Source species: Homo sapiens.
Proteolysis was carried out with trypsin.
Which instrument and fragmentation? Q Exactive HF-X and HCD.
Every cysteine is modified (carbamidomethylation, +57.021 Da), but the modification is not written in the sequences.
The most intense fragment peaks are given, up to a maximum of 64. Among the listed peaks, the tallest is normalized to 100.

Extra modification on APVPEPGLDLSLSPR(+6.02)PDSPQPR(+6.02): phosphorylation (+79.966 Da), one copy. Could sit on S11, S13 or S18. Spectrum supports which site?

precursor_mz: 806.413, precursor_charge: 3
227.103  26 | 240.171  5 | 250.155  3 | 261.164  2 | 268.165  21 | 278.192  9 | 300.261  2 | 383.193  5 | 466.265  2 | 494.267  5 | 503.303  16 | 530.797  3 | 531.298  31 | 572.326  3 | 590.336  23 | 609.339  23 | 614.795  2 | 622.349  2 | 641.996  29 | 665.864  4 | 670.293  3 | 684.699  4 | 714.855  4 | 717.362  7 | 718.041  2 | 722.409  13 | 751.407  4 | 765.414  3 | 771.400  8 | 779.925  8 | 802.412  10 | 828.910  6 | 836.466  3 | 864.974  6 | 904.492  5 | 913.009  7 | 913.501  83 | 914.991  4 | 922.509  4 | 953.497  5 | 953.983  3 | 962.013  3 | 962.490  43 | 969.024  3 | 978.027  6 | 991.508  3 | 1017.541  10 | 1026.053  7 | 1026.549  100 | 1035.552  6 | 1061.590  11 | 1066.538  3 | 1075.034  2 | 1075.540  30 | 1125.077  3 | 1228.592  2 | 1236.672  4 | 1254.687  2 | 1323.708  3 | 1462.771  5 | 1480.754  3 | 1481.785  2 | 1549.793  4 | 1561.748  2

On the basis of y10 2+ at 614.795 and y10 at 1228.592, the site that fits is S13, not S11. There is a fit between y9 2+ at 531.298, y5 at 590.336 and y9 at 1061.590 and S13, and none between y9 2+ at 531.298, y5 at 590.336 and y9 at 1061.590 and S18. The modification lies on S13, hence APVPEPGLDLSLS(+79.97)PR(+6.02)PDSPQPR(+6.02).

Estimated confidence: firm
Assigned peaks:
227.103: int. PE
240.171: a3
250.155: b3-H2O
261.164: y2-NH3
268.165: b3
278.192: y2
383.193: int. PGLD
503.303: y4
531.298: y9 2+
572.326: y5-H2O
590.336: y5
614.795: y10 2+
622.349: y11-H3PO4 2+
665.864: y12-H3PO4 2+
714.855: y12 2+
717.362: y19 3+
722.409: y13-H3PO4 2+
771.400: y13 2+
779.925: y14-H3PO4 2+
802.412: y7
828.910: y14 2+
836.466: y15-H3PO4 2+
864.974: y16-H3PO4 2+
913.501: y17-H3PO4 2+
953.983: y17-NH3 2+
962.490: y17 2+
978.027: y18-H3PO4 2+
1026.549: y19-H3PO4 2+
1061.590: y9
1066.538: y19-H2O 2+
1075.540: y19 2+
1125.077: y20 2+
1228.592: y10